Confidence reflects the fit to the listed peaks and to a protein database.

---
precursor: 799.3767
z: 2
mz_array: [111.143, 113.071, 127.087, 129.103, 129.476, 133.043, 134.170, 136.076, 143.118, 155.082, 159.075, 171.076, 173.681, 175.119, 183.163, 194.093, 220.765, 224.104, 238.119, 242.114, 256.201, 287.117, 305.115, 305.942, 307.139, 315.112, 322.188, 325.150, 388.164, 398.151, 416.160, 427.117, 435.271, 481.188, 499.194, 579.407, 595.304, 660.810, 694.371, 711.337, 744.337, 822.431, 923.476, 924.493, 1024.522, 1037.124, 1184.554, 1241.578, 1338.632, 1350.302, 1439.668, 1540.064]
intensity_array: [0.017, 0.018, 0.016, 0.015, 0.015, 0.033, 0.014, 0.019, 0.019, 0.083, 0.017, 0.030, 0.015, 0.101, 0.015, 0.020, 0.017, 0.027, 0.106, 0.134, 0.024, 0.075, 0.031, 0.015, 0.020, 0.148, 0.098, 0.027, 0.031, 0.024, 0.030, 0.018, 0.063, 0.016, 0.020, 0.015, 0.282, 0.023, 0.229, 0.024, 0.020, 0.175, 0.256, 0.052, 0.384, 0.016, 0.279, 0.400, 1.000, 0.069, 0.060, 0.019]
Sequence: ASTPGC(cam)TTQVC(cam)LFR
Confidence: secure, 99%
Could also be: n/a
Modifications: carbamidomethylation on C6 and carbamidomethylation on C11
Calculated mass: 1596.7388 Da
Share of listed intensity explained: 83%
Bonds covered: 12 of 13
Observed mass: 1596.739 Da
Peak annotations: int. PG-28 = 127.09 | Imm-C(cam) = 133.04 | int. PG = 155.08 | b_2 = 159.08 | y_1 = 175.12 | b_3-18 = 242.11 | int. PGC(cam) = 315.11 | y_2 = 322.19 | int. QVC(cam) = 388.16 | int. TPGC(cam) = 416.16 | y_3 = 435.27 | y_4 = 595.30 | y_11-18^2 = 660.81 | y_5 = 694.37 | y_12-18^2 = 711.34 | y_6 = 822.43 | y_7 = 923.48 | y_8 = 1024.52 | y_9 = 1184.55 | y_10 = 1241.58 | y_11 = 1338.63 | y_12 = 1439.67

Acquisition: The sample analysed here came from Verticillium dahliae JR2. The peptides result from digestion with trypsin. The instrument was Q Exactive HF. Fragments with a clear isotope pattern were recalculated as singly charged ions.